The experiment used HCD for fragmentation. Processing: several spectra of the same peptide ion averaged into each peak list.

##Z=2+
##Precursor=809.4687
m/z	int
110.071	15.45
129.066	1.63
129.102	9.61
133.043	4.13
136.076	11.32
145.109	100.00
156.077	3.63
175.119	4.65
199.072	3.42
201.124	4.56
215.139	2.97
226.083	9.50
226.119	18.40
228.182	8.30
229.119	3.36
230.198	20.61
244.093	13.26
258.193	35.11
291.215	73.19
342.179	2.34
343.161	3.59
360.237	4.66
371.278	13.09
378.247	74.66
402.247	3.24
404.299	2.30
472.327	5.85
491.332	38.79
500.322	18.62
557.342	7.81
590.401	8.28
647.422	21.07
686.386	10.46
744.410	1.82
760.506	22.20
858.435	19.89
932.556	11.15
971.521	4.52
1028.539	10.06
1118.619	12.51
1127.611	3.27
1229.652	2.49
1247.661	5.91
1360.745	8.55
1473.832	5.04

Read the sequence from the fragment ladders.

A neutral mass of 1616.923 Da follows from the precursor at m/z 809.4687 with charge 2+.

Reading the y ions from the C-terminus, with water plus a proton (19.018) as the start:
y1 291.215: +272.197 = K(+144.10)
y2 378.247: +87.032 = S
y3 491.332: +113.085 = L/I
y4 590.401: +99.069 = V
y5 647.422: +57.021 = G
y6 760.506: +113.084 = L/I
y8 932.556: +172.050 = a gap (could be D + G, in either order)
y? 1118.619: +186.063 = a gap (could be W, or A + D, or E + G, in either order)
y? 1247.661: +129.042 = E
y? 1360.745: +113.084 = L/I
Spacing between the final y ion and MH+: 257.19 = L/I with the terminal +144.10

b series, reading in from the N-terminus, initial value a proton (1.007):
b1 258.193: +257.186 = L/I with the terminal +144.10
b2 371.278: +113.085 = L/I
b3 500.322: +129.044 = E
b4 557.342: +57.020 = G
b5 686.386: +129.044 = E
b7 858.435: +172.049 = a gap (could be D + G, in either order)
b8 971.521: +113.086 = L/I
b9 1028.539: +57.018 = G
b10 1127.611: +99.072 = V
Spacing between the final b ion and MH+ minus water: 472.31 = a gap, left open

Sequence with mass gaps: (+144.10)-LLEGE[gap 172.049]LGVLSK(+144.10). L is written for L/I.

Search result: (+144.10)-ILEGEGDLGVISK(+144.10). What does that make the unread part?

172.049: GD, 172.048 by calculation
The peptide's calculated mass is 1616.923 Da.

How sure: 0.99
Labelled peaks: cleaved tag = 145.109, y2 = 378.247, y1 = 291.215, y3 = 491.332, b1 = 258.193, y6 = 760.506, y5 = 647.422, a1 = 230.198, b7 = 858.435, b3 = 500.322, int GEG = 244.093, b2 = 371.278, y10 = 1118.619, y8 = 932.556, b5 = 686.386, b9 = 1028.539, int GEG-18 = 226.083, y12 = 1360.745, y4 = 590.401, b4 = 557.342, y11 = 1247.661, a3 = 472.327, y2-18 = 360.237, int IS = 201.124, b8 = 971.521, int GDLG = 343.161, int DL = 229.119, b10 = 1127.611, y11-18 = 1229.652